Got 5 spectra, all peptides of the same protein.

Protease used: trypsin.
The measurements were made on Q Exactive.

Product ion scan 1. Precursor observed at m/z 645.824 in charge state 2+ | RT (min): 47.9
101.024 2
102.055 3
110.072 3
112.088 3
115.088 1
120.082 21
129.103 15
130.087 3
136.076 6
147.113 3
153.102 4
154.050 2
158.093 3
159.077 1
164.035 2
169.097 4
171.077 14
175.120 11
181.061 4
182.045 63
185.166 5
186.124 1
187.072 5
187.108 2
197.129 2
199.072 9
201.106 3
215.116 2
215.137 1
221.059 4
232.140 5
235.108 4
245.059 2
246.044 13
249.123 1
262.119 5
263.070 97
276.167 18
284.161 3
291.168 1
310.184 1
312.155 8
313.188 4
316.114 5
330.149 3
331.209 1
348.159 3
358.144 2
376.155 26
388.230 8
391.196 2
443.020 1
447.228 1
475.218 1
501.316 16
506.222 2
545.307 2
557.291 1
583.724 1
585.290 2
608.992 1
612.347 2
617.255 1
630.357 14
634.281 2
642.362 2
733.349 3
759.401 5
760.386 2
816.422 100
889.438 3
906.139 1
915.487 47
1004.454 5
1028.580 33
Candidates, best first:
1. DM[+15.9949]LVGEELGVGR | 99%
Marked peaks: 102.055 E immonium | 112.088 R-NH3 immonium | 158.093 y1-NH3 | 159.077 int GE-CO | 175.120 y1 | 187.072 int GE | 199.072 b2-CH4SO | 215.116 y2-NH3 | 232.140 y2 | 245.059 b2-H2O | 263.070 b2 | 312.155 b3-CH4SO | 316.114 int GEE | 331.209 y3 | 348.159 a3 | 358.144 b3-H2O | 376.155 b3 | 388.230 y4 | 447.228 a4 | 475.218 b4 | 501.316 y5 | 612.347 y6-H2O | 630.357 y6 | 759.401 y7 | 816.422 y8 | 915.487 y9 | 1028.580 y10
Likely interfering peptide: VDFNVPMKDGVVQDDTR (3+), giving 276.167 y2 | 391.196 y3 | 506.222 y4 | 634.281 y5 | 733.349 y6 | 889.438 y8

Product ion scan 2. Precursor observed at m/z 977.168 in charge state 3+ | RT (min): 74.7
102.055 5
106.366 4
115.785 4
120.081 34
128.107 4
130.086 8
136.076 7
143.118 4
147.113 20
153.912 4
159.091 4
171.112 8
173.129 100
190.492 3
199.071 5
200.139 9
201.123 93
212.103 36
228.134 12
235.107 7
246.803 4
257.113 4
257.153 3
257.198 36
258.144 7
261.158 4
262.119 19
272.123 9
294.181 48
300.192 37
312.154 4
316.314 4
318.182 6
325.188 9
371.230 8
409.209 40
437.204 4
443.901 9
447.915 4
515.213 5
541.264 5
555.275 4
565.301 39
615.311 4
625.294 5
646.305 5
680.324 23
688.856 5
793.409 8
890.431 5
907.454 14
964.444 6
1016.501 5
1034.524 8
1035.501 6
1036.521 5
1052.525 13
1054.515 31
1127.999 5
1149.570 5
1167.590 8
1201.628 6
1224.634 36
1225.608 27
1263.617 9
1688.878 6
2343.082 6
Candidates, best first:
1. SIVASDKYSTPNLESLGLFNIDGVDFK | 99%
Marked peaks: 102.055 E immonium | 120.081 F immonium | 130.086 y1-NH3 | 136.076 Y immonium | 143.118 int VA-CO | 147.113 y1 | 171.112 int VA | 173.129 a2 | 200.139 int NL-CO | 201.123 b2 | 212.103 int PN | 228.134 int NL | 258.144 int VAS | 261.158 int LF | 262.119 int FN | 272.123 int DGV | 294.181 y2 | 300.192 b3 | 318.182 int GLF | 325.188 int PNL | 371.230 b4 | 409.209 y3 | 541.264 int PNLES | 555.275 b6-H2O | 565.301 y5 | 680.324 y6 | 688.856 b13²⁺ | 793.409 y7 | 890.431 y8-NH3 | 907.454 y8 | 1034.524 b10-H2O | 1035.501 b10-NH3 | 1036.521 y9-H2O | 1052.525 b10 | 1054.515 y9 | 1149.570 b11 | 1167.590 y10 | 1224.634 y11 | 1263.617 b12

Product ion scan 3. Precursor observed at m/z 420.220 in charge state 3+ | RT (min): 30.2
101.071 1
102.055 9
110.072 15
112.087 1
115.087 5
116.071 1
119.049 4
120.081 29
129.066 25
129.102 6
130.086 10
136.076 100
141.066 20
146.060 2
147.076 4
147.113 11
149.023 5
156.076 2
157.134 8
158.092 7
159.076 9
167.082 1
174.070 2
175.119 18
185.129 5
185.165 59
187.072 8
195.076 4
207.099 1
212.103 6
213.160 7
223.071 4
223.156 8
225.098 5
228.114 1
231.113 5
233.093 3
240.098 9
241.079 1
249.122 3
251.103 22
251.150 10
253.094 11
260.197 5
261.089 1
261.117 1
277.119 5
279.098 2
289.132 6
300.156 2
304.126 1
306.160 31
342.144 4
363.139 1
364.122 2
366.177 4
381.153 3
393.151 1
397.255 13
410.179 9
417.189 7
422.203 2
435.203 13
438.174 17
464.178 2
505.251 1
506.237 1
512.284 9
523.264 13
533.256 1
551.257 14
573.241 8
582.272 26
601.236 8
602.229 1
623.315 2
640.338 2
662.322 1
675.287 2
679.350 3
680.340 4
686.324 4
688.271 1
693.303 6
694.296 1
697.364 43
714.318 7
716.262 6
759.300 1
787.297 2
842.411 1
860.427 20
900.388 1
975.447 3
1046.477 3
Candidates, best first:
1. VIADYGQDHIK | 99%
Marked peaks: 101.071 Q immonium | 110.072 H immonium | 129.102 y1-H2O | 130.086 y1-NH3 | 136.076 Y immonium | 147.113 y1 | 185.165 a2 | 213.160 b2 | 260.197 y2 | 300.156 int IAD | 366.177 int DHI | 381.153 int QDH | 397.255 y3 | 422.203 y7-NH3²⁺ | 438.174 int GQDH | 464.178 int DYGQ | 512.284 y4 | 623.315 y5-NH3 | 640.338 y5 | 679.350 y6-H2O | 680.340 y6-NH3 | 697.364 y6 | 842.411 y7-H2O | 860.427 y7 | 975.447 y8 | 1046.477 y9

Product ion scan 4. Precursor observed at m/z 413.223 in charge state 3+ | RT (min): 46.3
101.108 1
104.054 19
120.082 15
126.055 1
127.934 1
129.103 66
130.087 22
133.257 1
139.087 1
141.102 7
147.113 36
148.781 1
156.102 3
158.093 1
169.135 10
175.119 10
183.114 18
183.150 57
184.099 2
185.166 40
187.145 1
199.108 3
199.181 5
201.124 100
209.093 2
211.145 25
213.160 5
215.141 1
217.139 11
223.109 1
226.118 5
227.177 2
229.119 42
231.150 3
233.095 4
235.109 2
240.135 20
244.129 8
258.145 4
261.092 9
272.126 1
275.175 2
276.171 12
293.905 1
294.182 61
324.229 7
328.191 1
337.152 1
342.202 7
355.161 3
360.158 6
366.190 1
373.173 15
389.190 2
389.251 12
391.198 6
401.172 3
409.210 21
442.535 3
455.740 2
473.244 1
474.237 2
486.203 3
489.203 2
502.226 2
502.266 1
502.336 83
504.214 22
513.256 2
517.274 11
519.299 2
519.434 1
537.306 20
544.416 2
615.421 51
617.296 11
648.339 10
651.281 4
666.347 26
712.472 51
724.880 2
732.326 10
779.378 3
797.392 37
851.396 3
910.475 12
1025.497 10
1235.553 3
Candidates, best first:
1. VLDLMEKDFK | 99%
Marked peaks: 101.108 K immonium | 104.054 M immonium | 120.082 F immonium | 129.103 y1-H2O | 130.087 y1-NH3 | 147.113 y1 | 185.166 a2 | 213.160 b2 | 276.171 y2-H2O | 294.182 y2 | 328.191 b3 | 342.202 int LDL | 355.161 int EKD-H2O | 360.158 int DLM | 373.173 int EKD | 389.190 int MEK | 391.198 y3-H2O | 409.210 y3 | 455.740 y7²⁺ | 473.244 int LDLM | 489.203 int DLME | 504.214 int MEKD | 513.256 y8²⁺ | 519.299 y4-H2O | 537.306 y4 | 648.339 y5-H2O | 666.347 y5 | 779.378 y6-H2O | 797.392 y6 | 910.475 y7 | 1025.497 y8
Likely interfering peptide: IPILITR (2+), giving 175.119 y1 | 211.145 b2 | 324.229 b3 | 389.251 y3 | 502.336 y4 | 615.421 y5 | 712.472 y6

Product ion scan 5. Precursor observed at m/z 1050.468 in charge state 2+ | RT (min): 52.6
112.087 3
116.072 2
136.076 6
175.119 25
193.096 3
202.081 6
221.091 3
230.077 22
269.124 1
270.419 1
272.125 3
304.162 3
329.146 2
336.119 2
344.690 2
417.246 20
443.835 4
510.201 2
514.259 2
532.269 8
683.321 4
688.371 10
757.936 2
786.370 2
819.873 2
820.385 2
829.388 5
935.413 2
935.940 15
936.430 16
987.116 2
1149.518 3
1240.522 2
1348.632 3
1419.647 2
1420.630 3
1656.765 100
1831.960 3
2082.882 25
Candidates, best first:
1. NDVDGYAGAASEFDRDLER | 99%
Marked peaks: 112.087 R-NH3 immonium | 136.076 Y immonium | 175.119 y1 | 193.096 int GY-CO | 202.081 a2 | 221.091 int GY | 230.077 b2 | 272.125 int VDG | 304.162 y2 | 329.146 b3 | 336.119 int DGY | 417.246 y3 | 514.259 y4-H2O | 532.269 y4 | 683.321 y12²⁺ | 688.371 y5 | 786.370 y6-NH3 | 819.873 y15-H2O²⁺ | 935.940 y17²⁺ | 1149.518 y9-NH3 | 1419.647 y13-NH3 | 1656.765 y15

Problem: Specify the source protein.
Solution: Phosphopentomutase (deoB, A0AAE6M909, Treponema phagedenis).

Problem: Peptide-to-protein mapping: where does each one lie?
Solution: SIVASDKYSTPNLESLGLFNIDGVDFK (33-59), VIADYGQDHIK (131-141), DMLVGEELGVGR (178-189), VLDLMEKDFK (262-271), NDVDGYAGAASEFDRDLER (289-307).

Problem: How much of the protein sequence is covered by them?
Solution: Coverage: 79 of 390 residues, 20%.